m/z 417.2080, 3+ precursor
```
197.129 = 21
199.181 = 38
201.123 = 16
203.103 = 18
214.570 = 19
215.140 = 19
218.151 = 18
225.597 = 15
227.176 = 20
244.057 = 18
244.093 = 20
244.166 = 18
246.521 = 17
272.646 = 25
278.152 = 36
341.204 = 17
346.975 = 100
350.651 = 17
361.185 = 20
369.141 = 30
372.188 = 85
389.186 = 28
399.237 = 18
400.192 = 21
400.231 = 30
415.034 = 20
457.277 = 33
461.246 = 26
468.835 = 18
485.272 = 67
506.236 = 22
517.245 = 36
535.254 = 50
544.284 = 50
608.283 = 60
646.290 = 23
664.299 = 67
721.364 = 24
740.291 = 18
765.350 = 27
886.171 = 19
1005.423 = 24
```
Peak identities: 244.093 internal-GGE; 278.152 y2+; 372.188 b4+; 389.186 y3-NH3+; 457.277 a5+; 485.272 b5+; 517.245 y4-H2O+; 535.254 y4+; 646.290 y5-H2O+; 664.299 y5+; 765.350 y6+
First choice: KGGELTEEQMK
Est. probability: 99%
Molecular formula: C51H88N14O20S
Monoisotopic mass: 1248.6020 Da
Precursor error: +0.1 ppm
Intensity explained: 37%
Bonds covered: 5 of 10
Source protein: Calcium/calmodulin-dependent protein kinase II (CMK2, P22517)
Protein positions: 390-400
Precursor neutral mass: 1248.602 Da
Order not fixed by the main ion series: K1-E4, E8-Q9, M10-K11

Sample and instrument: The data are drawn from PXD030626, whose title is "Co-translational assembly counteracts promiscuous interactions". This sample is of Saccharomyces cerevisiae origin. Recorded for this sample: material: affinity pull-down eluate. Digestion of the proteins employed trypsin. MS/MS acquired on Orbitrap Fusion Lumos. The peak lists were processed by MaxQuant, which moves fragments of known charge to their 1+ m/z.